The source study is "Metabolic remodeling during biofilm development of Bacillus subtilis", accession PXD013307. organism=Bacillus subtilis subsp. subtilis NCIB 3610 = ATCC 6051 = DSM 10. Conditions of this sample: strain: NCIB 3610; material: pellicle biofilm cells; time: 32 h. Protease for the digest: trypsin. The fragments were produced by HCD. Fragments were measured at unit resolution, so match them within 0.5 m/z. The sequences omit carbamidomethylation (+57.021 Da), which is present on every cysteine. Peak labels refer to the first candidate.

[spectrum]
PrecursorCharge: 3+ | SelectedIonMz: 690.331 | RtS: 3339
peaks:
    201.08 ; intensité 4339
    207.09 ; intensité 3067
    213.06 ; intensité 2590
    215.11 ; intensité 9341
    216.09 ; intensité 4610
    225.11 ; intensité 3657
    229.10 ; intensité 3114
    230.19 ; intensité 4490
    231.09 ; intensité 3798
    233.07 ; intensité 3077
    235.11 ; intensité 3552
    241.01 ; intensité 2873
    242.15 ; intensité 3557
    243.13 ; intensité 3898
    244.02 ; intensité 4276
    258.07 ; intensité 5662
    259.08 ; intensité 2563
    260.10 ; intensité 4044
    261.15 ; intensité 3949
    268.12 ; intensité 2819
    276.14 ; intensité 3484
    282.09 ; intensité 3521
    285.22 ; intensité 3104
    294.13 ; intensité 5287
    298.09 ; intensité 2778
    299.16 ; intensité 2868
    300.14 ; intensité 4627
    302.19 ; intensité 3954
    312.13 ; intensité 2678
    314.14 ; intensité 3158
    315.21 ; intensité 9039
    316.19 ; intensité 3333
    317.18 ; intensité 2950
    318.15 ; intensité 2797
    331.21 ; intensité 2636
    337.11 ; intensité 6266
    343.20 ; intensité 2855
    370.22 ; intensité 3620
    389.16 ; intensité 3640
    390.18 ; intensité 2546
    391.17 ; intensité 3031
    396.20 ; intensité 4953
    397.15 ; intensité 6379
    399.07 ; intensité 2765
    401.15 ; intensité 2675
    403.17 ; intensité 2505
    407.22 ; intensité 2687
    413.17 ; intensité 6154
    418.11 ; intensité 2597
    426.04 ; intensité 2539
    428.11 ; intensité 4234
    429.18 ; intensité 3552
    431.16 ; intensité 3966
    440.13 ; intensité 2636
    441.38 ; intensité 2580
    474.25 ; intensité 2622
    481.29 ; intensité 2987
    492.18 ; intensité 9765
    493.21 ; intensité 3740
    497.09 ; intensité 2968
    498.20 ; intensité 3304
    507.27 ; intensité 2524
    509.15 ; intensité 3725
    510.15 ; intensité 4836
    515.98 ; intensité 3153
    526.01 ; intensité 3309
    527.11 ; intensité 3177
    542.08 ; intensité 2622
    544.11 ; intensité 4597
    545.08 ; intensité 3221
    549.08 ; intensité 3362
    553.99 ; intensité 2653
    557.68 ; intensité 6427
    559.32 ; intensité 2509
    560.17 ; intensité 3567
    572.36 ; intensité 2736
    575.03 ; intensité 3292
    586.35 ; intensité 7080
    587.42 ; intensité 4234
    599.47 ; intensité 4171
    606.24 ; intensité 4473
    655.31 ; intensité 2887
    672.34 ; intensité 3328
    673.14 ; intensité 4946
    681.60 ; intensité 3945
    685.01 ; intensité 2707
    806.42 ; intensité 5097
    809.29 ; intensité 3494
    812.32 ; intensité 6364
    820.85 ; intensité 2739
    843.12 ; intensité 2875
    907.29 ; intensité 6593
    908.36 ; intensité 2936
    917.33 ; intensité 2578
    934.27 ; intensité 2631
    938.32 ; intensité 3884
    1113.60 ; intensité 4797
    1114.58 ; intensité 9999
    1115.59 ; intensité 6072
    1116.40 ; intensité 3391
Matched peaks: 294.13 (y2 +M[+15.9949]K), 492.18 (y4 +PT), 606.24 (y5 +N), 806.42 (y7 +SL), 907.29 (y8 +T), 243.13 (b2 +EI), 300.14 (b3 +G), 431.16 (b4 +M), 934.27 (b8), 276.14 (y2-H2O), 474.25 (y4-H2O), 559.32 (y10-H2O^2), 917.33 (b8-NH3), 507.27 (b9-H2O^2), 215.11 (a2), 403.17 (a4), 493.21 (y4 iso1), 908.36 (y8 iso1)
Possible identities:
- EIGMIFQDPMTSLNPTM[+15.9949]K [very high, 99%]
PTMs: oxidation on M17
Molecular formula: C89H145N21O29S3
Bond coverage: 9 of 17
Protein: Oligopeptide transport ATP-binding protein OppD (oppD, P24136)
Protein positions: 95-112
Organism: Bacillus subtilis
Precursor neutral mass: 2067.971 Da
Stretches of unproven order: E1-I2, I5-D8, P9-M10, S12-L13, P15-T16, M17-K18